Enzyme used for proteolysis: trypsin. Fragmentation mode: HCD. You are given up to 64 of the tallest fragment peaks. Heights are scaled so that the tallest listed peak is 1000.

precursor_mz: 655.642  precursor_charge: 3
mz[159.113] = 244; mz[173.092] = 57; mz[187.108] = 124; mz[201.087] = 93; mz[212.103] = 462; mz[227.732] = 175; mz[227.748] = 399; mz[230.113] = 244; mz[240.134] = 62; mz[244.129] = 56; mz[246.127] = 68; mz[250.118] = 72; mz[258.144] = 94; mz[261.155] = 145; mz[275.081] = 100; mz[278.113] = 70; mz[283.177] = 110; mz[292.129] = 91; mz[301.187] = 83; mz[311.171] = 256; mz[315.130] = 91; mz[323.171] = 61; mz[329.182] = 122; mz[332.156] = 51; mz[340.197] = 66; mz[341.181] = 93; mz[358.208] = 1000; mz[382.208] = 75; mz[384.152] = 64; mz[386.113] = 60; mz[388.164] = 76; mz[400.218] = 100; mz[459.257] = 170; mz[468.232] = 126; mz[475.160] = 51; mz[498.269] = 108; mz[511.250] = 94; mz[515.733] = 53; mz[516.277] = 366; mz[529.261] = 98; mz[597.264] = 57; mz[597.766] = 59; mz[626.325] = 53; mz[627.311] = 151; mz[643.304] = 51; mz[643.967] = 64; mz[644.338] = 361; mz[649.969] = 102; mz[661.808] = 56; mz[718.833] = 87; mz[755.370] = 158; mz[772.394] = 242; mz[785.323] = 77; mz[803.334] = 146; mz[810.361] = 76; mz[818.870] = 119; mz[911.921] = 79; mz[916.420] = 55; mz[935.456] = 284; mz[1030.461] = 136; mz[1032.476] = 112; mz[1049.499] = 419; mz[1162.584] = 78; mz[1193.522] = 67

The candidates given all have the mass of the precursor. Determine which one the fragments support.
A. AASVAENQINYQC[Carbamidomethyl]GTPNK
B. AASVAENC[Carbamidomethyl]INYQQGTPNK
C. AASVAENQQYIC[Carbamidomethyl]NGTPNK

B

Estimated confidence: almost certain, 99%
Peak labels: 159.113 (internal SV-CO), 173.092 (internal AE-CO), 187.108 (internal SV), 201.087 (internal AE), 212.103 (b3-H2O), 230.113 (b3), 240.134 (internal ASV-H2O), 244.129 (y2-NH3), 250.118 (internal NY-CO), 258.144 (internal ASV), 261.155 (y2), 275.081 (internal NC[Carbamidomethyl]), 278.113 (internal NY), 292.129 (internal YQ), 301.187 (a4), 311.171 (b4-H2O), 315.130 (internal AEN), 329.182 (b4), 340.197 (y3-H2O), 341.181 (y3-NH3), 358.208 (y3), 382.208 (b5-H2O), 388.164 (internal NC[Carbamidomethyl]I), 400.218 (b5), 459.257 (y4), 468.232 (y8 2+), 475.160 (internal AENC[Carbamidomethyl]), 498.269 (y5-H2O), 511.250 (b6-H2O), 516.277 (y5), 529.261 (b6), 626.325 (y6-H2O), 627.311 (y6-NH3), 643.304 (b7), 644.338 (y6), 649.969 (prec-NH3 3+), 661.808 (y11 2+), 718.833 (y12 2+), 755.370 (y7-NH3), 772.394 (y7), 785.323 (b8-H2O), 803.334 (b8), 810.361 (y14-NH3 2+), 818.870 (y14 2+), 911.921 (y16 2+), 916.420 (b9), 935.456 (y8), 1030.461 (b10), 1032.476 (y9-NH3), 1049.499 (y9), 1162.584 (y10), 1193.522 (b11)